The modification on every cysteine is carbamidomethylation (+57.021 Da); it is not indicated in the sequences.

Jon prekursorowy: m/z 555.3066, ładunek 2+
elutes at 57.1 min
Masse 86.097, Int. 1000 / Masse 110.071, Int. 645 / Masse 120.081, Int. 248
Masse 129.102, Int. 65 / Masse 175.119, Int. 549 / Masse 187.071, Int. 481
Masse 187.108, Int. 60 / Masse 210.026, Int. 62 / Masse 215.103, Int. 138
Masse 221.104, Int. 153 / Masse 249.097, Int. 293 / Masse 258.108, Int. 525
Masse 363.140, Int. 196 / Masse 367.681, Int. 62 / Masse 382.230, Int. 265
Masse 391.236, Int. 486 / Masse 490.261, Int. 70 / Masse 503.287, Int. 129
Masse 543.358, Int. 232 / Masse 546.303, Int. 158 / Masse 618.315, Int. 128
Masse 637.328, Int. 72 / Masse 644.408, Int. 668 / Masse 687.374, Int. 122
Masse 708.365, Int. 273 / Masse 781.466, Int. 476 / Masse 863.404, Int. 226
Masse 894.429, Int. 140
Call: DAAAHTAAIIR [secure]
Calculated mass: 1108.5989 Da
Matched intensity: 69%
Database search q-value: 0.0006
Source protein: ATP-dependent DNA helicase DinG (dinG, Q88NS9)
Protein positions: 533-543
Precursor neutral mass: 1108.599 Da
Peak annotations:
immonium L/I 86.097
immonium H 110.071
y1 175.119
b2 187.071
b3 258.108
y7-H2O++ 382.230
y7++ 391.236
y5 543.358
prec-H2O++ 546.303
y6 644.408
y7 781.466
Probable second peptide in the scan: VDGEAFAGGSAK [z=2] - b2 215.103, y6 490.261, y7 637.328, y8 708.365, y10 894.429

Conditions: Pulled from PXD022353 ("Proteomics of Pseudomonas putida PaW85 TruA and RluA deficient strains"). The sample was prepared from Pseudomonas putida KT2440. Digestion: trypsin. Instrument of acquisition: LTQ Orbitrap XL.